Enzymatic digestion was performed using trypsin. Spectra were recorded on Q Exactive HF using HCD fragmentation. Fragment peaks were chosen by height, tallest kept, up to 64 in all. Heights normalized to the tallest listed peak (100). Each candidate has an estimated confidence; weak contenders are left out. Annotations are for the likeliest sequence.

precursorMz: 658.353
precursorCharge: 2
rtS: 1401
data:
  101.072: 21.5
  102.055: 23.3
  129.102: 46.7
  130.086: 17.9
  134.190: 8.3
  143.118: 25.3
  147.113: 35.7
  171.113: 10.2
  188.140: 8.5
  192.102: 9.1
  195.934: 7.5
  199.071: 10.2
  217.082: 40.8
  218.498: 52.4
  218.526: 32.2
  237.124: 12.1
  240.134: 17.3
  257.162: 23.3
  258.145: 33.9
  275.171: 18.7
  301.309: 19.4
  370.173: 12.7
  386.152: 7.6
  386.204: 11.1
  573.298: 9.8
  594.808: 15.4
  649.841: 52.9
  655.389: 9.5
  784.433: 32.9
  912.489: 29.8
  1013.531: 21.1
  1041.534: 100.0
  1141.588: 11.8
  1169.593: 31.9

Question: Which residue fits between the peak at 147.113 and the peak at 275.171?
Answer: Taking the difference yields 128.058, in agreement with glutamine (Q), residue mass 128.059.

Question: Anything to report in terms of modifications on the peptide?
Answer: None to report.

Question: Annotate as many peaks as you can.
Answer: 101.072 = imm Q | 102.055 = imm E | 129.102 = y1-H2O | 130.086 = y1-NH3 | 143.118 = a2 | 147.113 = y1 | 171.113 = b2 | 257.162 = y2-H2O | 258.145 = y2-NH3 | 275.171 = y2 | 386.204 = b4 | 573.298 = y9++ | 649.841 = p-NH3++ | 655.389 = b6 | 784.433 = b7 | 912.489 = b8 | 1041.534 = b9 | 1169.593 = b10

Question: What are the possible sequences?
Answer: GLQSRIEQEQK
Estimated probability: 0.99

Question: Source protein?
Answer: Plasma membrane calcium-transporting ATPase 2 (Atp2b2, Q9R0K7), residues 181 to 191; the same sequence is also encoded elsewhere (other genes: 2).

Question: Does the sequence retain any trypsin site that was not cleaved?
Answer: 1; cleavage was missed after R5.

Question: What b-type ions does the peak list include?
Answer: b2, b4, b6, b7, b8, b9 and b10.

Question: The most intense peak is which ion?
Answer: m/z 1041.534 corresponds to b9, i.e. the first 9 residues (GLQSRIEQE), charge 1+.